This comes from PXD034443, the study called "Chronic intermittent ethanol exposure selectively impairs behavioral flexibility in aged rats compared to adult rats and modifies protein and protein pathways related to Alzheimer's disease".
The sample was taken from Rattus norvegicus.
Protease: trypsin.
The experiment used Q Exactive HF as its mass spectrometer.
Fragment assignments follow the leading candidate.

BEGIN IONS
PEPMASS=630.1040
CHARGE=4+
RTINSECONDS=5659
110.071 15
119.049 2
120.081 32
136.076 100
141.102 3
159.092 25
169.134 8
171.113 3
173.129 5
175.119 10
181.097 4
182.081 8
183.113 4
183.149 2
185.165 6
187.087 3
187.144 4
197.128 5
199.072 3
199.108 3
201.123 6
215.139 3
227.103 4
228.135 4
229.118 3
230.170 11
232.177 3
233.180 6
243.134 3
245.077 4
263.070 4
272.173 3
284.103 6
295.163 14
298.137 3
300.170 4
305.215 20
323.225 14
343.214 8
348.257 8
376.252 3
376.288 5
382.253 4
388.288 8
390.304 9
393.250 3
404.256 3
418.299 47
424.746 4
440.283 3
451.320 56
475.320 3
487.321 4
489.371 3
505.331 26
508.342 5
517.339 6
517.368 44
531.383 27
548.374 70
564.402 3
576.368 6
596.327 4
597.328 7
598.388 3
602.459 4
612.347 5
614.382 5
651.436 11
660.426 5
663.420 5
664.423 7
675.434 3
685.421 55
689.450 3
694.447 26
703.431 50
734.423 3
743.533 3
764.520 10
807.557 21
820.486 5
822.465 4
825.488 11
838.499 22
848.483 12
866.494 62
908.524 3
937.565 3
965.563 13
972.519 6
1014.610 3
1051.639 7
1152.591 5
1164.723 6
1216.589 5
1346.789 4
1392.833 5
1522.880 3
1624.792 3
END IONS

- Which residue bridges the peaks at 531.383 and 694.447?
  The residue matching the gap of 163.064 is tyrosine (Y), residue mass 163.063.

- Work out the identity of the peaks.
  136.076 is imm(Y); 305.215 is whole tag; 390.304 is a1; 418.299 is b1; 451.320 is y1; 531.383 is b2; 651.436 is y3; 694.447 is b3; 764.520 is y4; 825.488 is b4; 908.524 is b5-CH4SO; 972.519 is b5; 1152.591 is b7-CH4SO; 1216.589 is b7

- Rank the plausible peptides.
  (+304.21)-ILYMM(+15.99)DEINNPVLTVK(+304.21) (probable)

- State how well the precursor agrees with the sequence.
  The theoretical m/z is 630.1043, which gives an error of -0.4 ppm.

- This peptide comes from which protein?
  Cytochrome c oxidase subunit 2 (Mt-co2, P00406), residues 83 to 98; the same sequence is also encoded elsewhere (other genes: 1).

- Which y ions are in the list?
  y1, y3 and y4.